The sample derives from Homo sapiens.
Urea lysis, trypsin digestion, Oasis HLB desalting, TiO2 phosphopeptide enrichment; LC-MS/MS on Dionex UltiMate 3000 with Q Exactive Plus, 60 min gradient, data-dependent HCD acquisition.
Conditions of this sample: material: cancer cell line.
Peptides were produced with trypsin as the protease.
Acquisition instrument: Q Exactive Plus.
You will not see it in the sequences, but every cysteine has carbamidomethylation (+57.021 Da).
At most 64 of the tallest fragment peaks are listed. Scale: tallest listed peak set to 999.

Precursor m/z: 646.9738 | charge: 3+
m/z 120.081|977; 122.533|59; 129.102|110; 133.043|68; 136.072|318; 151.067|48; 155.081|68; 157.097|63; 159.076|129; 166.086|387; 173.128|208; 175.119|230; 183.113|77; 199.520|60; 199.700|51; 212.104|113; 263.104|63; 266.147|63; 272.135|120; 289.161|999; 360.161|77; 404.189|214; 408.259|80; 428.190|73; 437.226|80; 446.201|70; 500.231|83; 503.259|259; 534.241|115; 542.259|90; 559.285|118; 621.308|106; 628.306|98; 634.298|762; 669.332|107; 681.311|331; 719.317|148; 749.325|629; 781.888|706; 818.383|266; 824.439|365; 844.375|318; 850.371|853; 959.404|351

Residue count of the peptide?
17 residues.

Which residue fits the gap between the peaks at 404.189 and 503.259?
Subtraction gives 99.070, which matches the residue mass of valine (V) (99.068).

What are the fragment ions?
120.081 [F immonium], 133.043 [C(cam) immonium], 175.119 [y1], 212.104 [b2], 272.135 [y2-NH3], 289.161 [y2], 404.189 [y3], 428.190 [b4-H2O], 446.201 [b4], 503.259 [y4], 542.259 [b5-NH3], 559.285 [b5], 634.298 [y5], 719.317 [b6], 749.325 [y6], 818.383 [b7], 850.371 [y7]

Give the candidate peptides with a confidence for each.
NPSFICVATVTDMVDNR [firm]

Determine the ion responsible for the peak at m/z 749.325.
At m/z 749.325 the ion is y6, which denotes the last 6 residues (DMVDNR), charge 1+.

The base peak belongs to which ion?
m/z 289.161 is identified as y2, representing the last 2 residues (NR), charge 1+.

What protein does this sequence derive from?
Lethal(3)malignant brain tumor-like protein 3 (L3MBTL3, Q96JM7), residues 384 to 400.

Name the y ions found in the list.
y1, y2, y3, y4, y5, y6 and y7.